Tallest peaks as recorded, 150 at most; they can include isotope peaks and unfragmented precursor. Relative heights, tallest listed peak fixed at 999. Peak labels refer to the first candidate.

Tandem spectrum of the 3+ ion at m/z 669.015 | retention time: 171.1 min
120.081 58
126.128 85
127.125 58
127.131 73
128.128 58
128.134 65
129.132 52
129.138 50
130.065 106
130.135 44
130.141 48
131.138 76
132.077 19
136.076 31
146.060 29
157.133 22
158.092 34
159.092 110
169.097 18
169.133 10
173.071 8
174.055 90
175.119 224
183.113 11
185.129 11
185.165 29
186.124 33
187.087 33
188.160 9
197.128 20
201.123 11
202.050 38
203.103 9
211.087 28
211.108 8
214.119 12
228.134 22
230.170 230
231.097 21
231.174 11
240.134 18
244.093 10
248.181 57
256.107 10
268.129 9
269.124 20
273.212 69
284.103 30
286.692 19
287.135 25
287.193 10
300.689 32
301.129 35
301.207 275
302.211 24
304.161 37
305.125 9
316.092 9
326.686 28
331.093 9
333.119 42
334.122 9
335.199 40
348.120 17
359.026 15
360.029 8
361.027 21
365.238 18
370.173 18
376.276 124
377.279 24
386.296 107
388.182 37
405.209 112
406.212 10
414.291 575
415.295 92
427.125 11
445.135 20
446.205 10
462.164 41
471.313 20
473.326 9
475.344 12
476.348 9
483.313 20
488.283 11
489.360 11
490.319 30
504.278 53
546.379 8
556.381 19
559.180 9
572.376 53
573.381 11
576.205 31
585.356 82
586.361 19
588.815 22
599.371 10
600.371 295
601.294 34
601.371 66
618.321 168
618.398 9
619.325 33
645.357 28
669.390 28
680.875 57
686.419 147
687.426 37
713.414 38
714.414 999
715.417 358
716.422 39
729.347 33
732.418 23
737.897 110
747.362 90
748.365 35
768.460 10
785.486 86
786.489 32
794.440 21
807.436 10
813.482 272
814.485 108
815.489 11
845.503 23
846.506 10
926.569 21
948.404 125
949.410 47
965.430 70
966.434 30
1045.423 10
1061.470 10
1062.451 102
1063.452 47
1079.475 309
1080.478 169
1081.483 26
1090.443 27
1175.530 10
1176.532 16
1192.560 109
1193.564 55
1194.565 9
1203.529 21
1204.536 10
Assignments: 175.119 = y1 | 304.161 = y2 | 405.209 = y3 | 504.278 = y4 | 618.321 = y5 | 747.362 = y6 | 965.430 = y7 | 1079.475 = y8 | 1192.560 = y9 | 301.207 = b1 | 414.291 = b2 | 600.371 = b3 | 714.414 = b4 | 813.482 = b5 | 926.569 = b6 | 158.092 = y1-NH3 | 287.135 = y2-NH3 | 388.182 = y3-NH3 | 601.294 = y5-NH3 | 729.347 = y6-H2O | 948.404 = y7-NH3 | 1061.470 = y8-H2O | 1062.451 = y8-NH3 | 1175.530 = y9-NH3 | 273.212 = a1 | 386.296 = a2 | 572.376 = a3 | 686.419 = a4 | 785.486 = a5 | 183.113 = int VT-H2O | 186.124 = int NV-CO | 201.123 = int VT | 203.103 = int TE-CO | 214.119 = int NV | 228.134 = int IN | 231.097 = int TE | 244.093 = int EN | 301.129 = int WN | 305.125 = int NW[Dioxidation]-CO | 333.119 = int NW[Dioxidation] | 348.120 = int W[Dioxidation]E | 446.205 = int INW[Dioxidation] | 462.164 = int NW[Dioxidation]E | 576.205 = int NW[Dioxidation]EN | 159.092 = immonium W | 230.170 = whole tag | 126.128 = reporter ion | 127.125 = reporter ion | 127.131 = reporter ion | 128.128 = reporter ion | 128.134 = reporter ion | 129.132 = reporter ion | 129.138 = reporter ion | 130.135 = reporter ion | 130.141 = reporter ion | 131.138 = reporter ion | 231.174 = whole tag 13C | 302.211 = b1 13C | 334.122 = int NW[Dioxidation] 13C | 406.212 = y3 13C | 415.295 = b2 13C | 573.381 = a3 13C | 601.371 = b3 13C | 619.325 = y5 13C | 687.426 = a4 13C | 715.417 = b4 13C | 716.422 = b4 13C2 | 748.365 = y6 13C | 786.489 = a5 13C | 814.485 = b5 13C | 815.489 = b5 13C2 | 949.410 = y7-NH3 13C | 966.434 = y7 13C | 1063.452 = y8-NH3 13C | 1080.478 = y8 13C | 1081.483 = y8 13C2 | 1193.564 = y9 13C | 1194.565 = y9 13C2
Top candidate: [TMT6plex]-AIWNVINW[Dioxidation]ENVTER
Probability: 0.90
Modifications: a TMT 6/10/11-plex tag on the N-terminus and dioxidation on W8
Molecular formula: C87[13C]4H138N23[15N]O27
Monoisotopic mass: 2004.0268 Da
Intensity explained: 79%
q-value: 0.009
Source protein: Superoxide dismutase [Mn], mitochondrial (SOD2, P04179)
Residues: 203-216
Observed mass: 2004.023 Da
Order not fixed by the main ion series: none

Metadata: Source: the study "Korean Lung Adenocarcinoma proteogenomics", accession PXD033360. Sample from Homo sapiens. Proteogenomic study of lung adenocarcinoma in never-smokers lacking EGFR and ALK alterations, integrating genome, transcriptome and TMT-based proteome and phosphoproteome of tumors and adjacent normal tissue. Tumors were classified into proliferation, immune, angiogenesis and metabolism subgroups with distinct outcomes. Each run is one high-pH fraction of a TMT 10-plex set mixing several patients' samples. The sample: material: lung tissue; clinical group: never-smoker lung adenocarcinoma without EGFR or ALK alteration; extract: tryptic peptides, high-pH reversed-phase fraction, global proteome; fraction: 19. Proteolysis: trypsin. Acquisition: HCD on Q Exactive.